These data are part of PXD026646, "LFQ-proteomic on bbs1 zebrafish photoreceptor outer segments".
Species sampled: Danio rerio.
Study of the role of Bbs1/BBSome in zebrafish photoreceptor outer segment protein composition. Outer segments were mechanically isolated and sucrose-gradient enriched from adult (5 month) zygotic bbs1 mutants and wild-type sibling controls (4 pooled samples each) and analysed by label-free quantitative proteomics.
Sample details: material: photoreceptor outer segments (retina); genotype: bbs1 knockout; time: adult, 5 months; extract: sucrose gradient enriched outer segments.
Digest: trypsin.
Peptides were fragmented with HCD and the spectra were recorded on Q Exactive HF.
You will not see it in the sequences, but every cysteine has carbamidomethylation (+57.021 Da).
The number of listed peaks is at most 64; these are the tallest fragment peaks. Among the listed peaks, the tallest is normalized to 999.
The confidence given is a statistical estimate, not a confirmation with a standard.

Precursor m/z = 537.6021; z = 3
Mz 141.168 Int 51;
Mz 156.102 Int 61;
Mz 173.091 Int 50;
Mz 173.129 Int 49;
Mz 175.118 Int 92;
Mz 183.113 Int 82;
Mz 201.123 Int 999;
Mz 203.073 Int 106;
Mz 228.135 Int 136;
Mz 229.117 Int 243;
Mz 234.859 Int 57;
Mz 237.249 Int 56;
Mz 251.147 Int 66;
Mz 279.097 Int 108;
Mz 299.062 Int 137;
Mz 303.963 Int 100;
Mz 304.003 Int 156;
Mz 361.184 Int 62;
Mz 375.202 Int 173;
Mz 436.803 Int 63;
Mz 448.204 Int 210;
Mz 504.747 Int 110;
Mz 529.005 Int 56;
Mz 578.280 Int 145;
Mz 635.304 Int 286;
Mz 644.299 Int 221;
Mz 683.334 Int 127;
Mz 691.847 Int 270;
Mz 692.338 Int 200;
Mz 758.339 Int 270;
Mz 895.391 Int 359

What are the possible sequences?
  DILNFLHNGPEGER (near certain, 99%)

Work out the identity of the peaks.
201.12 is a(2)+; 895.39 is y(8)+; 635.30 is y(11)++; 691.85 is y(12)++; 758.34 is y(7)+; 229.12 is b(2)+; 644.30 is y(6)+; 448.20 is y(8)++; 375.20 is int(LNF); 578.28 is y(10)++; 228.14 is int(LN); 683.33 is y(12)-NH3++; 504.75 is y(9)++; 175.12 is y(1)+; 361.18 is y(3)+

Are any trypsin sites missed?
No.

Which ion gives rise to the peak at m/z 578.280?
The ion y(10)++ gives the peak at m/z 578.280; it corresponds to the last 10 residues (FLHNGPEGER), charge 2+.